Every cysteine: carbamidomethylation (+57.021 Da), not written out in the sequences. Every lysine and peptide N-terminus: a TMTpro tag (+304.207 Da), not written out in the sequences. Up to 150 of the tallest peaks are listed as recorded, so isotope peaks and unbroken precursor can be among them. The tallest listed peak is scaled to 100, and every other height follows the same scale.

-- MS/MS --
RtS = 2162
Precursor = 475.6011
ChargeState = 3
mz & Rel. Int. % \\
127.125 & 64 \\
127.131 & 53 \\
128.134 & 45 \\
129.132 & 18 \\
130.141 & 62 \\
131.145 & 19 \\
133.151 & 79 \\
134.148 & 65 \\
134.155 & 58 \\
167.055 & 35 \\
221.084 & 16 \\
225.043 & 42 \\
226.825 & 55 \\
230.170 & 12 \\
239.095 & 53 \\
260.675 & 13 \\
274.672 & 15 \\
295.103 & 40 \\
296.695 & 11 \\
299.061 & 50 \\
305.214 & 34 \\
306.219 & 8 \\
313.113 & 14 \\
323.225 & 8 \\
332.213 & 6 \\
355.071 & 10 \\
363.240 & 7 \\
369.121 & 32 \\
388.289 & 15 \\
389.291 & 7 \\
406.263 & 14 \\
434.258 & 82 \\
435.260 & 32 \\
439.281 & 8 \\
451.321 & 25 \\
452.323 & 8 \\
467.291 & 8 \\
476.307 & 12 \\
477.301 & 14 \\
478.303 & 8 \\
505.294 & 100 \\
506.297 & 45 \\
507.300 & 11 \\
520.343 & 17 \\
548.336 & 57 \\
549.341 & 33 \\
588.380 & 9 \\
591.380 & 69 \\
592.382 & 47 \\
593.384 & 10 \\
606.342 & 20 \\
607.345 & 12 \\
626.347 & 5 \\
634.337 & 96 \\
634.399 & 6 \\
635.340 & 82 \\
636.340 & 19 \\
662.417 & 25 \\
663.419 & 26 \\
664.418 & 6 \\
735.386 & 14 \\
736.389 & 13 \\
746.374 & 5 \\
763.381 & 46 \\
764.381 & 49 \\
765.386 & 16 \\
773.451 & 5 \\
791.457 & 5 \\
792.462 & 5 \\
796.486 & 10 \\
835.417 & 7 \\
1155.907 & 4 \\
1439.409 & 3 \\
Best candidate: EAEEAAS[Dehydrated]K
Posterior probability: 90%
Next best: none close
Modifications: dehydration on S7
Monoisotopic mass: 1423.7804 Da
Precursor mass error: +0.7 ppm
Share of listed intensity explained: 66%
Bonds covered: 7 of 7
Stretches of unproven order: none
Peak assignments: 127.125 [tag reporter], 127.131 [tag reporter], 128.134 [tag reporter], 129.132 [tag reporter], 130.141 [tag reporter], 131.145 [tag reporter], 133.151 [tag reporter], 134.148 [tag reporter], 134.155 [tag reporter], 260.675 [y(2)^2], 305.214 [tag ion], 306.219 [tag ion+i], 406.263 [a(1)], 434.258 [b(1)], 435.260 [b(1)+i], 451.321 [y(1)], 452.323 [y(1)+i], 477.301 [a(2)], 478.303 [a(2)+i], 505.294 [b(2)], 506.297 [b(2)+i], 507.300 [b(2)+2i], 520.343 [y(2)], 591.380 [y(3)], 592.382 [y(3)+i], 593.384 [y(3)+2i], 606.342 [a(3)], 607.345 [a(3)+i], 634.337 [b(3)], 635.340 [b(3)+i], 636.340 [b(3)+2i], 662.417 [y(4)], 735.386 [a(4)], 736.389 [a(4)+i], 763.381 [b(4)], 773.451 [y(5)-H2O], 791.457 [y(5)], 792.462 [y(5)+i]

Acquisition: Digested with trypsin. The measurements were made on Orbitrap Fusion Lumos.